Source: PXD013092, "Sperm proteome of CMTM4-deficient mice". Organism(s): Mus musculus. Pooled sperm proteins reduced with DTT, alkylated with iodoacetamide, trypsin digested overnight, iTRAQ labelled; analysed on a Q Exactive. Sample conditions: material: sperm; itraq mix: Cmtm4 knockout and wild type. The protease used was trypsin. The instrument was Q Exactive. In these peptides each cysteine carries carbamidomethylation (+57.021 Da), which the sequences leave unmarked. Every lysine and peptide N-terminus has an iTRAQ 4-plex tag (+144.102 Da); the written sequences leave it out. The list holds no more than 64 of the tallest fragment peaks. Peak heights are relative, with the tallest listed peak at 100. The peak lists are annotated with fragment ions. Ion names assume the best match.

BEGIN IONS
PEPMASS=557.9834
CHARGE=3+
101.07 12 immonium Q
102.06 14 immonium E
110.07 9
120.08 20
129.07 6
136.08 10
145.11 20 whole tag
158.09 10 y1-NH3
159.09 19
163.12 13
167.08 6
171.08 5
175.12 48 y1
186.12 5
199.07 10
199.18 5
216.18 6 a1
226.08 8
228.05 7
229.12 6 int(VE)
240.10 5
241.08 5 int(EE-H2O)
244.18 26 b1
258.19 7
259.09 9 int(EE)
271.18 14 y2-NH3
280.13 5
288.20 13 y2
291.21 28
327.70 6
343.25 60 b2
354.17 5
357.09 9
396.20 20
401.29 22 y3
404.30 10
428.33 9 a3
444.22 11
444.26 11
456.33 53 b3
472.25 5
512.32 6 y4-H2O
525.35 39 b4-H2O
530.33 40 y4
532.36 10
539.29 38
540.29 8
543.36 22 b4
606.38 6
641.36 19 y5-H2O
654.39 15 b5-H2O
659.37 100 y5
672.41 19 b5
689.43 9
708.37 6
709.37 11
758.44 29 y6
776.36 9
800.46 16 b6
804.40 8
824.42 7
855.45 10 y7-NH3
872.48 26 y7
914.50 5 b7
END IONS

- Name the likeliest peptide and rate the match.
  VVISEQNVEELLR
ID confidence: 0.99